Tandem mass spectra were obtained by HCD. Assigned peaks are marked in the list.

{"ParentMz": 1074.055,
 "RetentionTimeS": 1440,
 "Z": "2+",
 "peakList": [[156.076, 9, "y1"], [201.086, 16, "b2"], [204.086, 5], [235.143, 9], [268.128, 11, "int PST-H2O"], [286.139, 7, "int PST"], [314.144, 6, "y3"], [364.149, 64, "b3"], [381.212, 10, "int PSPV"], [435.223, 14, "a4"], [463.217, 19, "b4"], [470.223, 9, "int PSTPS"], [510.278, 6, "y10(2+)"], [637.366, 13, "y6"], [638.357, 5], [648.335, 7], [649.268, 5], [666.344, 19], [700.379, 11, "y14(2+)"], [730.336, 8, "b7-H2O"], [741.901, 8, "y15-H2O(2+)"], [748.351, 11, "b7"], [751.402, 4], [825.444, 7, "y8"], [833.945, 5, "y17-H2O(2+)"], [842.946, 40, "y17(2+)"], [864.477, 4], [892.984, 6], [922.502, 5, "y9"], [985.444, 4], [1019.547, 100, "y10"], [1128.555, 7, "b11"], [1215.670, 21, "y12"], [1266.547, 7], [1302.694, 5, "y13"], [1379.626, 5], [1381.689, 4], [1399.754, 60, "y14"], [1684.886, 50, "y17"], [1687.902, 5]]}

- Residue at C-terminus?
  The residue is histidine (H).

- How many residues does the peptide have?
  Residue count: 21.

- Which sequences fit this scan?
    AEYVPSTPSPVPPSTPLLSAH (very strong, 99%)

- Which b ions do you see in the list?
  b2, b3, b4, b7 and b11.

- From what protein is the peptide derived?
  Angiomotin (AMOT, Q4VCS5), residues 834 to 854.

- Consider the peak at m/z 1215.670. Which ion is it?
  m/z 1215.670 represents y12, namely the last 12 residues (PVPPSTPLLSAH), charge 1+.